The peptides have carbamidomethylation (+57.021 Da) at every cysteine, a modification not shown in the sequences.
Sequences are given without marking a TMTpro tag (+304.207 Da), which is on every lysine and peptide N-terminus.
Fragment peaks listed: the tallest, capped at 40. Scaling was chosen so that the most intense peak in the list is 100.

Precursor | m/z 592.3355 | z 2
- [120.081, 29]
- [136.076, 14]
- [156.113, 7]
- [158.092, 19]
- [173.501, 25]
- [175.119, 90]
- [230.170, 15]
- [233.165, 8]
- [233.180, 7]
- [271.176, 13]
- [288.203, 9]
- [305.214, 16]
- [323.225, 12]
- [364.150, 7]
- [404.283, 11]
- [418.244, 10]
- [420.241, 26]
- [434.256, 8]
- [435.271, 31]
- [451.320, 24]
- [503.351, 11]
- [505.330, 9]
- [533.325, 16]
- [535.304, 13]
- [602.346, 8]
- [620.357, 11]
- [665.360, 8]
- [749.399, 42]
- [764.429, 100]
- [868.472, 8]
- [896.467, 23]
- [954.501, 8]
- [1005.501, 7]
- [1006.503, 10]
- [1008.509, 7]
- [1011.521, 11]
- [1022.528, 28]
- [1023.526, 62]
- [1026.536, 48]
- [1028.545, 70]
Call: DLSEFLR, near certain
PTMs: only the fixed ones | Calculated mass: 1182.6569 Da | Backbone bonds with an ion: 6 of 6 | Protein match: Carboxypeptidase D (Cpd, Q9JHW1) | Protein positions: 936-942 | Neutral mass: 1182.656 Da
Ions assigned: 120.081 [F immonium]; 158.092 [y1-NH3+]; 175.119 [y1+]; 271.176 [y2-NH3+]; 288.203 [y2+]; 305.214 [cleaved tag]; 364.150 [internal-SEF]; 418.244 [y3-NH3+]; 420.241 [b1+]; 435.271 [y3+]; 505.330 [a2+]; 533.325 [b2+]; 602.346 [b3-H2O+]; 620.357 [b3+]; 749.399 [b4+]; 764.429 [y6+]; 868.472 [a5+]; 896.467 [b5+]

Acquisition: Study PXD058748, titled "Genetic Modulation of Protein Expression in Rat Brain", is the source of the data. The sample analysed here came from Rattus norvegicus. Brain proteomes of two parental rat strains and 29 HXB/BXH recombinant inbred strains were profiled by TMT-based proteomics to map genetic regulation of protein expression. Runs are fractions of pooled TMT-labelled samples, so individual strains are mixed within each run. Sample details: material: whole brain. Digestion: trypsin. Spectra were recorded on Orbitrap Fusion using HCD fragmentation.